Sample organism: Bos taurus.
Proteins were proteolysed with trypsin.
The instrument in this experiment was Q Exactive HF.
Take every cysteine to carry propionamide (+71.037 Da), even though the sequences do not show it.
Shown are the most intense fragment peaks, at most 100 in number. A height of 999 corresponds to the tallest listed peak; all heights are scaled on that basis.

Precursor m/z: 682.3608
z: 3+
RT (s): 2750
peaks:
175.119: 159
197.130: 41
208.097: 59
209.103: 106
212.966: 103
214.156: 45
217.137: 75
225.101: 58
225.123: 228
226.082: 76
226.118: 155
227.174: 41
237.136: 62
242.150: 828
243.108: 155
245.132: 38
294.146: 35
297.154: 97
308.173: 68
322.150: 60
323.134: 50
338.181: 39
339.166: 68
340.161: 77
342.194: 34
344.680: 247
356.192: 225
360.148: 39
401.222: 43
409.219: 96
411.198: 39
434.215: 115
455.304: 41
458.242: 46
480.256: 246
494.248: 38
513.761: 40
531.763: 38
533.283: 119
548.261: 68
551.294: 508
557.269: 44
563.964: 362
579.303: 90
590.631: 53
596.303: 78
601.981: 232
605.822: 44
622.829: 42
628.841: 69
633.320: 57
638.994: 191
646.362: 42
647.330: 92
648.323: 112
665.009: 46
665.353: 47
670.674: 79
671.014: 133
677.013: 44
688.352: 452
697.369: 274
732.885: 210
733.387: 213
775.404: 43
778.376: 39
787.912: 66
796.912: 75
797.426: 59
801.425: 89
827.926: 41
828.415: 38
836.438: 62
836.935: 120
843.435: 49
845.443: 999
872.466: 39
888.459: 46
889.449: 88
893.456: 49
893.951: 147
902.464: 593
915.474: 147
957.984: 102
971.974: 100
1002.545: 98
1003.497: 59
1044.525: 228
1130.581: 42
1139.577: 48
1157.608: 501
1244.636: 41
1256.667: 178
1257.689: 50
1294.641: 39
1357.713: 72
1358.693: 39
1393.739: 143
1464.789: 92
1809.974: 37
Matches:
  LQNPQAHVIENLHAAAYR | 0.99
PTMs: none
Elemental formula: C90H141N29O26
Mass error: +0.2 ppm
Bond coverage: 16 of 17
Organism: Bos taurus
Residues the ladder does not order: L1-Q2
Ion assignments: y1 = 175.119; int(AH) = 209.103; a2 = 214.156; b2-NH3 = 225.123; int(PQ) = 226.118; int(HV) = 237.136; b2 = 242.150; int(QN) = 243.108; int(PQA) = 297.154; int(AHV) = 308.173; y2 = 338.181; b3-NH3 = 339.166; int(QNP) = 340.161; y6^2 = 344.680; b3 = 356.192; y7^2 = 401.222; y3 = 409.219; int(NPQA) = 411.198; int(PQAH) = 434.215; y8^2 = 458.242; y4 = 480.256; y9-H2O^2 = 513.761; int(PQAHV) = 533.283; y5 = 551.294; y15^3 = 563.964; y10^2 = 579.303; y16^3 = 601.981; b11^2 = 622.829; y11^2 = 628.841; int(PQAHVI) = 646.362; y6 = 688.352; y12^2 = 697.369; y13^2 = 732.885; y13^2+i = 733.387; y14-H2O^2 = 787.912; y14^2 = 796.912; y7 = 801.425; y15-H2O^2 = 836.438; y15-NH3^2 = 836.935; y15^2 = 845.443; b8 = 888.459; y16-H2O^2 = 893.456; y16-NH3^2 = 893.951; y16^2 = 902.464; y8 = 915.474; y17-NH3^2 = 957.984; y9 = 1044.525; b10 = 1130.581; y10 = 1157.608; b11 = 1244.636; y11 = 1256.667; b12 = 1357.713; y12 = 1393.739; y13 = 1464.789